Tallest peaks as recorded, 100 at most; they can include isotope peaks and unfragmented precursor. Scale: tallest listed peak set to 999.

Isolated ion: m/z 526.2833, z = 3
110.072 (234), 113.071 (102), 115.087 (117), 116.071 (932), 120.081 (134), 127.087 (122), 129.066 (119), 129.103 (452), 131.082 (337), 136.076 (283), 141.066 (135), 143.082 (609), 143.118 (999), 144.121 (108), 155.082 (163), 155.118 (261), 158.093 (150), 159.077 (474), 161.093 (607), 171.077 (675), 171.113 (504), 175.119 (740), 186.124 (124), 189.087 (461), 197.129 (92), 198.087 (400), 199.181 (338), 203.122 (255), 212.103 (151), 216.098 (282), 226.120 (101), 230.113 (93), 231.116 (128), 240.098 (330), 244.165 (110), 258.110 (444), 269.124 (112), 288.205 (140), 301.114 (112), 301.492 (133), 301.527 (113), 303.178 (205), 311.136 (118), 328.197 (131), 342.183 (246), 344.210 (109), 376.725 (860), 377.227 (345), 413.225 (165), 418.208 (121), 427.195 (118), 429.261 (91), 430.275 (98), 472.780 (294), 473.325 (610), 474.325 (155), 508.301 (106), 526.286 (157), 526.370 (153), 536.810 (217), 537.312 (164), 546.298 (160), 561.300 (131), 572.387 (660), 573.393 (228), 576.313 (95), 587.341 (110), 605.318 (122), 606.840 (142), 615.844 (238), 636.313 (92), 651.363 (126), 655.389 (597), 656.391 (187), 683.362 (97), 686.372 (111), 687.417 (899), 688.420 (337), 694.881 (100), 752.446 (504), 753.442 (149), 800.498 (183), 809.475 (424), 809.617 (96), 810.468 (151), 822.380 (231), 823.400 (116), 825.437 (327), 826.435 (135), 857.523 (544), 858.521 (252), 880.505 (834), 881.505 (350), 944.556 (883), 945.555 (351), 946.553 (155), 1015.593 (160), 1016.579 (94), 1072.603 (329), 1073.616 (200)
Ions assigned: 175.119 -> y1+ +R, 288.205 -> y2+ +I, 473.325 -> y4+ +GK, 572.387 -> y5+ +V, 687.417 -> y6+ +D, 344.210 -> y6++, 800.498 -> y7+ +I, 857.523 -> y8+ +G, 429.261 -> y8++, 944.556 -> y9+ +S, 472.780 -> y9++, 1015.593 -> y10+ +A, 508.301 -> y10++, 1072.603 -> y11+ +G, 536.810 -> y11++, 587.341 -> y12++ +T, 615.844 -> y13++ +G, 651.363 -> y14++ +A, 694.881 -> y15++ +S, 189.087 -> b2+ +ST, 158.093 -> y1-NH3+, 606.840 -> y13-H2O++, 686.372 -> y15-NH3++, 171.077 -> b2-H2O+, 258.110 -> b3-H2O+, 636.313 -> b15-H2O++, 161.093 -> a2+, 526.286 -> precursor+++, 198.087 -> int SAG-H2O, 212.103 -> int AGT-H2O, 216.098 -> int SAG, 230.113 -> int AGT, 474.325 -> y4+ M+1, 537.312 -> y11++ M+1, 573.393 -> y5+ M+1, 688.420 -> y6+ M+1, 858.521 -> y8+ M+1, 945.555 -> y9+ M+1, 946.553 -> y9+ M+2, 1073.616 -> y11+ M+1
First choice: STSAGTGASGIDVGKIR, probability 0.99
Modifications: none | Chemical formula: C64H113N21O25 | Mass error: +4.1 ppm | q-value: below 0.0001

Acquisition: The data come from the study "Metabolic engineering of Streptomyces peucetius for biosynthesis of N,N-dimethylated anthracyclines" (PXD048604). This one is from Streptomyces peucetius subsp. caesius. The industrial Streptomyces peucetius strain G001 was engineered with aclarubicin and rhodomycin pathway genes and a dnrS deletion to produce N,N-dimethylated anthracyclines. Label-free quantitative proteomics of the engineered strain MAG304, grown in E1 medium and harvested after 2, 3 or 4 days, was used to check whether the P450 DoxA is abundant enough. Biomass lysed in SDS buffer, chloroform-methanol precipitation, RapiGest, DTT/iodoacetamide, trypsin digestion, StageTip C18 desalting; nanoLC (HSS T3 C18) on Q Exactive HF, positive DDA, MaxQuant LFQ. The proteins had been digested by trypsin. Recorded with HCD fragmentation (instrument: Q Exactive HF).